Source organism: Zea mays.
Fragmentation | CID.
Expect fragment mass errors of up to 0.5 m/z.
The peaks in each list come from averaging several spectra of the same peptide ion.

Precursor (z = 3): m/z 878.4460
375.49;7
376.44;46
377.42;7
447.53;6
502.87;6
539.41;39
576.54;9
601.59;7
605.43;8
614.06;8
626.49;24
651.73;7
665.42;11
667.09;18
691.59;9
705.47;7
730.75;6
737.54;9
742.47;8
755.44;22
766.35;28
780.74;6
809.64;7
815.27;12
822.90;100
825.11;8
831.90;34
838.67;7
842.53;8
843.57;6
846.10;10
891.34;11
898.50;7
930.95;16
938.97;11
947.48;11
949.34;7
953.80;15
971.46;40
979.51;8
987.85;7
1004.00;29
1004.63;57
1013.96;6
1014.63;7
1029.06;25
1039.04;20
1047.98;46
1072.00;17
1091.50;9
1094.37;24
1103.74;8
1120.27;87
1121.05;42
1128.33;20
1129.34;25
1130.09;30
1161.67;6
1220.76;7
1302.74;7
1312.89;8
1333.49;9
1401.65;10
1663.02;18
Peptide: (+229.16)-QAFDEAISELDTLSEESYK(+229.16)
Reliability: secure
Chemical formula: C110[13C]8H183N23[15N]2O42
Matched intensity: 50%
Stretches of unproven order: Q1-F3, E5-A6, L10-L13, S14-E15
Ions assigned:
376.44,y1
539.41,y2
626.49,y3
755.44,y4
971.46,y6
815.27,y12++
576.54,b3
691.59,b4
891.34,b6
502.87,b7++
1091.50,b8
1220.76,b9
1663.02,b13
831.90,b13++
1047.98,b17++
737.54,y4-H2O
898.50,y14-H2O++
1094.37,y17-H2O++
822.90,b13-H2O++
930.95,b15-H2O++
1039.04,b17-H2O++
1004.63,b7 or b16++
377.42,y1 isotope